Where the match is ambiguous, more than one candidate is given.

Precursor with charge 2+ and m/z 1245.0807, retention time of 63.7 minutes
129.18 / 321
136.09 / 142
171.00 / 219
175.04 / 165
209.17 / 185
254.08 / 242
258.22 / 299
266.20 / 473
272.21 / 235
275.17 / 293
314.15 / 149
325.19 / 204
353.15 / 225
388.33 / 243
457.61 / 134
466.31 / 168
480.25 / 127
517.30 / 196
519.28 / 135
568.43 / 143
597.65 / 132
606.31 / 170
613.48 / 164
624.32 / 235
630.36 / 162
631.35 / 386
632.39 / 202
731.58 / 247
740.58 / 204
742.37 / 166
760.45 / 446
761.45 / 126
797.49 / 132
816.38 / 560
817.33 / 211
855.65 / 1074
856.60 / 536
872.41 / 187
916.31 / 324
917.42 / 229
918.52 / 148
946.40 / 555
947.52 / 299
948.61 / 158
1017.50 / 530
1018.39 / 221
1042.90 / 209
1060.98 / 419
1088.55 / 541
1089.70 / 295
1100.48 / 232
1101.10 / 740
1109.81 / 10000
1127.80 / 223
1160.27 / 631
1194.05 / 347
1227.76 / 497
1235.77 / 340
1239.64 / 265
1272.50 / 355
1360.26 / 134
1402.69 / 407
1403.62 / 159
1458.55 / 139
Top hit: GLTPPASYNADGEQAAWENELQK
Match confidence: secure
Formula: C108H161N29O39; Mass error: -1.5 ppm; Intensity explained: 65%; Protein match: ELKS/RAB6-interacting/CAST family member 1 (Erc1, F8VPM7); Residues: 1048-1070; Protein's organism: Mus musculus; Residues whose order the peaks leave open: G1-L2, A6-S7, Y8-D11, G12-Q14, Q22-K23
Peak annotations:
129.18 / 321 <y1-H2O>
136.09 / 142 <immonium Y>
171.00 / 219 <b2>
175.04 / 165 <none>
209.17 / 185 <none>
254.08 / 242 <b3-H2O>
258.22 / 299 <y2-NH3>
266.20 / 473 <none>
272.21 / 235 <b3>
275.17 / 293 <y2>
314.15 / 149 <none>
325.19 / 204 <none>
353.15 / 225 <none>
388.33 / 243 <y3>
457.61 / 134 <none>
466.31 / 168 <b5>
480.25 / 127 <none>
517.30 / 196 <y4>
519.28 / 135 <b6-H2O>
568.43 / 143 <none>
597.65 / 132 <none>
606.31 / 170 <b7-H2O>
613.48 / 164 <none>
624.32 / 235 <b7>
630.36 / 162 <none>
631.35 / 386 <y5>
632.39 / 202 <y5 isotope>
731.58 / 247 <none>
740.58 / 204 <none>
742.37 / 166 <none>
760.45 / 446 <y6>
761.45 / 126 <y6 isotope>
797.49 / 132 <none>
816.38 / 560 <none>
817.33 / 211 <none>
855.65 / 1074 <none>
856.60 / 536 <none>
872.41 / 187 <none>
916.31 / 324 <none>
917.42 / 229 <none>
918.52 / 148 <none>
946.40 / 555 <y7>
947.52 / 299 <y7 isotope>
948.61 / 158 <none>
1017.50 / 530 <y8>
1018.39 / 221 <y8 isotope>
1042.90 / 209 <none>
1060.98 / 419 <y19 2+>
1088.55 / 541 <y9>
1089.70 / 295 <y9 isotope>
1100.48 / 232 <y20-H2O 2+>
1101.10 / 740 <none>
1109.81 / 10000 <y20 2+>
1127.80 / 223 <none>
1160.27 / 631 <y21 2+>
1194.05 / 347 <none>
1227.76 / 497 <none>
1235.77 / 340 <none>
1239.64 / 265 <none>
1272.50 / 355 <none>
1360.26 / 134 <none>
1402.69 / 407 <y12>
1403.62 / 159 <y12 isotope>
1458.55 / 139 <none>

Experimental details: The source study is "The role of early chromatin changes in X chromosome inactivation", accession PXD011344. Taxonomy: Mus musculus. The sample: strain: TX1072 female embryonic stem cell line or derived clone; material: embryonic stem cell nuclear extract; extract: anti-FLAG immunoprecipitation, on-bead digest. Proteins were digested with trypsin. The fragmentation method was HCD, and the measurements were made on Orbitrap Fusion. The fragment scans are low resolution (about ±0.5 m/z).